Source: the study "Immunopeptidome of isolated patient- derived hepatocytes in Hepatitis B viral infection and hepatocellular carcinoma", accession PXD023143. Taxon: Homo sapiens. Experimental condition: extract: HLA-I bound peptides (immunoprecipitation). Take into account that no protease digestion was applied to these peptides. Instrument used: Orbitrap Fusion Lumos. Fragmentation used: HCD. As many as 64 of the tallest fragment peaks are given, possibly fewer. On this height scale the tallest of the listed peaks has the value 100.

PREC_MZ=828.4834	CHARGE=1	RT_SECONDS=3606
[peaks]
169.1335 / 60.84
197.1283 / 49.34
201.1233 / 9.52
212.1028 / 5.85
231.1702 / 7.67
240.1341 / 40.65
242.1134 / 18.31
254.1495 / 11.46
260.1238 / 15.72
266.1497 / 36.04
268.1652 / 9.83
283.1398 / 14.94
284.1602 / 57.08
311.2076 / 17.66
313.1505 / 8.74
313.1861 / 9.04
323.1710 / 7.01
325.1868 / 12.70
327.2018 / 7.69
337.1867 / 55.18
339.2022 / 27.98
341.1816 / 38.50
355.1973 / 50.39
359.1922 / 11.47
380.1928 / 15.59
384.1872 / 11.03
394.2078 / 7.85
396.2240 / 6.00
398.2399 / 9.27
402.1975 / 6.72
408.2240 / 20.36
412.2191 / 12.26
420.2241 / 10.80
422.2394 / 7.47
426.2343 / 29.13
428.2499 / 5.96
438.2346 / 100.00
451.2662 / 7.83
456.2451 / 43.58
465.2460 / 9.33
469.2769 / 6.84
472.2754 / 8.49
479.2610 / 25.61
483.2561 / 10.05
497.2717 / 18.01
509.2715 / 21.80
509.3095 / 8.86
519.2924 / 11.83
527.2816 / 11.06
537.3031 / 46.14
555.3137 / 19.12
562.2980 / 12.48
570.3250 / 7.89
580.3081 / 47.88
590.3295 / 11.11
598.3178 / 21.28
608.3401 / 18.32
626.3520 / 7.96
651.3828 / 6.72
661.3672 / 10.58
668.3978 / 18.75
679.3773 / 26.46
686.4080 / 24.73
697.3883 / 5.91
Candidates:
1. AAPVSATVL (prob. 0.99)
Molecular formula: C37H65N9O12; Monoisotopic mass: 827.4753 Da; Precursor mass error: +1.0 ppm; Share of listed intensity explained: 48%; Cleavages seen: 7 of 8; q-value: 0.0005; Organism: Homo sapiens; Precursor neutral mass: 827.476 Da
Identified fragments: 231.17 y_2 | 686.41 y_7 | 240.13 b_3 | 339.20 b_4 | 426.23 b_5 | 497.27 b_6 | 598.32 b_7 | 697.39 b_8 | 472.28 y_5-H2O | 668.40 y_7-H2O | 408.22 b_5-H2O | 479.26 b_6-H2O | 580.31 b_7-H2O | 679.38 b_8-H2O | 311.21 a_4 | 398.24 a_5 | 469.28 a_6 | 570.33 a_7 | 242.11 int. SAT-H2O | 260.12 int. SAT | 266.15 int. PVS-H2O | 268.17 int. APV | 284.16 int. PVS | 355.20 int. APVS | 359.19 int. VSAT | 456.25 int. PVSAT | 555.31 int. PVSATV